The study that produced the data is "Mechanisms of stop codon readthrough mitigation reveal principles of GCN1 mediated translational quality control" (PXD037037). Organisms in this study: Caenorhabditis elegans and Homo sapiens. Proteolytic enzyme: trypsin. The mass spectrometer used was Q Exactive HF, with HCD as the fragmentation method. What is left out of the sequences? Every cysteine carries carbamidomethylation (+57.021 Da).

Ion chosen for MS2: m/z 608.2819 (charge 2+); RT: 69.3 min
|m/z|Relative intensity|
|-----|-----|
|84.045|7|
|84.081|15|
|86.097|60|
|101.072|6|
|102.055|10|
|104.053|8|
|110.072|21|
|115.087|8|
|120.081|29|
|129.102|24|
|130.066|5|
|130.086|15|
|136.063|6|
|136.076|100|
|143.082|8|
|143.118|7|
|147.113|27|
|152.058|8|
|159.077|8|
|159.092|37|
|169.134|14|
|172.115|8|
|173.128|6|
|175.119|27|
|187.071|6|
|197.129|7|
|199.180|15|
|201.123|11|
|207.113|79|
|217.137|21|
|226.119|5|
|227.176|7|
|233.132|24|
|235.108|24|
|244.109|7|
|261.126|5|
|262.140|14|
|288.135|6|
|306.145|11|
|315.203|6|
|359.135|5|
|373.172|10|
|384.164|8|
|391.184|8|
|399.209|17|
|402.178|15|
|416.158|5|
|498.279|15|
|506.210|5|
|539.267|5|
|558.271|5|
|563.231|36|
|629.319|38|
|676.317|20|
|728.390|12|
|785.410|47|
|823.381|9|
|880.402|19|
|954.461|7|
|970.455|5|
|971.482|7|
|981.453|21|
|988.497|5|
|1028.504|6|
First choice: AYTGFIGDEDK
Posterior probability: 0.99
Modifications: none | Chemical formula: C54H78N12O20 | Theoretical neutral mass: 1214.5455 Da | Share of listed intensity explained: 53% | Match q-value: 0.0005 | From protein: Alanine--tRNA ligase, cytoplasmic (aars-2, O01541) | Residues: 278-288 | Order not fixed by the main ion series: A1-Y2
Matched peaks: immonium Y = 136.076; a2 = 207.113; immonium L/I = 86.097; y5 = 563.231; immonium F = 120.081; y1 = 147.113; y1-H2O = 129.102; b2 = 235.108; y9 = 981.453; y6 = 676.317; y8 = 880.402; immonium K-NH3 = 84.081; y1-NH3 = 130.086; y2 = 262.140; internal TGF = 306.145; y3-H2O = 373.172; immonium E = 102.055; y7 = 823.381; internal TG = 159.077; y3 = 391.184; immonium E-H2O = 84.045; internal TGF-H2O = 288.135; y4 = 506.210